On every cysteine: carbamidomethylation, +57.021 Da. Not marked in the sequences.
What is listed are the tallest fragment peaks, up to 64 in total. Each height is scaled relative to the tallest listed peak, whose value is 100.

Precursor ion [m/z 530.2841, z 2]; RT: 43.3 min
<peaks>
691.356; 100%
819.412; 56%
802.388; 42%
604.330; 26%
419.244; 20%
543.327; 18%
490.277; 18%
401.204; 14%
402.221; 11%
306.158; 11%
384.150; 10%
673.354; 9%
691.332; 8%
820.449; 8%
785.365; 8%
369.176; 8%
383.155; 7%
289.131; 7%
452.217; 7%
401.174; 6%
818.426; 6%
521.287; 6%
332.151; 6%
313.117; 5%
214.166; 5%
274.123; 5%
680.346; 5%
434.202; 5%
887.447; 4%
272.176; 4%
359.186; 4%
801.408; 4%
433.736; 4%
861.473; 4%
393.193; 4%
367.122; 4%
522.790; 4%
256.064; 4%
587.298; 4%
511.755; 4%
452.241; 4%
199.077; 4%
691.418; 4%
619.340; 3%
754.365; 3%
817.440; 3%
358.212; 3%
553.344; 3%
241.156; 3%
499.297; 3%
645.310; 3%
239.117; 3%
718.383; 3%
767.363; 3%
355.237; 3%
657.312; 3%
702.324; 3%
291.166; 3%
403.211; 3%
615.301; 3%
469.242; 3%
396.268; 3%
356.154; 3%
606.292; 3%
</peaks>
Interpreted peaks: b2+ at 241.156, y2-NH3+ at 289.131, y2+ at 306.158, y7-H2O++ at 401.204, y3-NH3+ at 402.221, y3+ at 419.244, y4+ at 490.277, prec-H2O++ at 521.287, y5-NH3+ at 587.298, y5+ at 604.330, y6-H2O+ at 673.354, y6+ at 691.356, y7-H2O+ at 801.408, y7-NH3+ at 802.388, y7+ at 819.412
Interpretation: [+27.9949]-IVQSNAIMR
How sure: highly likely, 85%
Also possible: other - less likely, 15%
Modified residues: formylation on the N-terminus; Theoretical neutral mass: 1058.5543 Da; Precursor mass error: -0.6 ppm; Share of listed intensity explained: 59%; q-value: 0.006; Order taken from the database: I1-V2, M8-R9

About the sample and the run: The sample: extract: PBS wash with protease inhibitors. Protease for the digest: trypsin. Spectrometer: timsTOF Pro.